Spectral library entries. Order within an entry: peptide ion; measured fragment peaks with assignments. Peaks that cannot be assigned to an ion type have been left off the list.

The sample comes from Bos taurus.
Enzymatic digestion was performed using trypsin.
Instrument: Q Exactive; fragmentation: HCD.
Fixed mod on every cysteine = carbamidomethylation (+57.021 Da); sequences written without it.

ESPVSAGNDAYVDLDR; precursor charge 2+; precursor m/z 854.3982
mz:175.119 int:53 "y1"
mz:284.161 int:32 "int SPV"
mz:296.124 int:32 "b3-H2O"
mz:395.194 int:22 "b4-H2O"
mz:403.229 int:22 "y3"
mz:518.258 int:29 "y4"
mz:746.356 int:69 "y14(2+)"
mz:780.382 int:21 "y6"
mz:851.424 int:35 "y7"
mz:1137.521 int:94 "y10"
mz:1208.557 int:47 "y11"
mz:1295.589 int:100 "y12"
Assignment confidence: 0.99